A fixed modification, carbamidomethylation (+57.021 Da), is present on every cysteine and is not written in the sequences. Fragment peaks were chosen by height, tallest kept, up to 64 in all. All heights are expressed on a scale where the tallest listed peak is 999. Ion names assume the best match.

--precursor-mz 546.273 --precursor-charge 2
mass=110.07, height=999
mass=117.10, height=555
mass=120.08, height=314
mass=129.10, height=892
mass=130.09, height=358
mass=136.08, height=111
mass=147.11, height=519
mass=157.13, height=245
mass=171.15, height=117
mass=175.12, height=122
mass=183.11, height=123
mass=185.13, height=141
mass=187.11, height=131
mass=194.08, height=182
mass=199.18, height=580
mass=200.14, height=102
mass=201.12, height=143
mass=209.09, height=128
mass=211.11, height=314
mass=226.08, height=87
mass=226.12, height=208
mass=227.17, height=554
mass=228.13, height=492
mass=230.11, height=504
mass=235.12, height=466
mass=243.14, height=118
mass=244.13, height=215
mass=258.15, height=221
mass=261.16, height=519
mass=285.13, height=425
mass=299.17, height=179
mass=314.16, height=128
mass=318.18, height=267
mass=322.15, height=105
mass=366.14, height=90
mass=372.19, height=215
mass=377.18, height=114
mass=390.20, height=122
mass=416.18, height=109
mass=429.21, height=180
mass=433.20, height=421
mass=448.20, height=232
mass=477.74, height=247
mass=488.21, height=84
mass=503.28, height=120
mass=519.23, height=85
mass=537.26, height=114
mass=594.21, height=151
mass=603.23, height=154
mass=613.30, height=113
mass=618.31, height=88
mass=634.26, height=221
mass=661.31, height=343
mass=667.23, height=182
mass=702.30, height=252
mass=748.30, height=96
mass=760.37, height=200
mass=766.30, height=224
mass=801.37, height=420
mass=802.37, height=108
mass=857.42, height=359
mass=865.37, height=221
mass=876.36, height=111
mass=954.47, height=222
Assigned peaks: y1 +K = 147.11; y5 = 613.30; y6 +F = 760.37; y7 +P = 857.42; y7²⁺ = 429.21; y8 +P = 954.47; y8²⁺ = 477.74; b2 +HP = 235.12; y1-H2O = 129.10; y1-NH3 = 130.09; b3-H2O = 314.16; precursor-H2O²⁺ = 537.26; immonium H = 110.07; immonium F = 120.08
Call: HPPFFSTMK, probability 98%
PTMs: none; Elemental formula: C52H74N12O12S; Matched intensity: 32%; Backbone bonds with an ion: 5 of 8; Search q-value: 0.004; Observed mass: 1090.531 Da; Order not fixed by the main ion series: F5-M8

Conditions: Proteins were proteolysed with trypsin. Spectra were acquired by HCD fragmentation; the instrument was Q Exactive.